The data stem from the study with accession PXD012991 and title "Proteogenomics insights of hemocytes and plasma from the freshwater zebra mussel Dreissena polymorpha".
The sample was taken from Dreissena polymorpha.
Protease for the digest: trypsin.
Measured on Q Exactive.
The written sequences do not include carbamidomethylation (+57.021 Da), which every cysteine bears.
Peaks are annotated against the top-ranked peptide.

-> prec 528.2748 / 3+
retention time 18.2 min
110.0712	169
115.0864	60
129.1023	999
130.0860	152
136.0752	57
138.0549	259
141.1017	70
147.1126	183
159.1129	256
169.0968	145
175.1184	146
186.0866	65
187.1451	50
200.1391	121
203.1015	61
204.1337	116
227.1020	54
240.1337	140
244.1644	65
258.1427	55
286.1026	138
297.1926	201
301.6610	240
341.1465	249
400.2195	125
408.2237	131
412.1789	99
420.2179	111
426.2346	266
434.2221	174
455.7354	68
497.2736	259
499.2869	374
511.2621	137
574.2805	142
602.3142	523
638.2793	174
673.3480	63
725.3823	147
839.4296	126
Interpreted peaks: y4 (434.2221), y6 (602.3142), y6^2 (301.6610), y7 (673.3480), b4 (400.2195), b5 (499.2869), b7 (725.3823), b8 (839.4296), b8^2 (420.2179), b9^2 (455.7354), a2 (115.0864), internal AAP (240.1337), internal PAK (297.1926), internal PEN (341.1465), internal PAKE (426.2346), internal PAKEA (497.2736)
ID: AAKEVPENAAPAKEAS
P(correct): 0.90
Mods: none | Molecular formula: C67H111N19O25 | Monoisotopic mass: 1581.7999 Da | Mass error: +1.7 ppm | Share of listed intensity explained: 45% | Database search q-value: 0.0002 | Protein: H15 domain-containing protein (DPMN_015106, A0A9D4S571) | Residues: 276-291 | Protein's organism: Dreissena polymorpha | Observed mass: 1581.803 Da | Residues the ladder does not order: A1-E4, P6-E7, P11-A12, K13-S16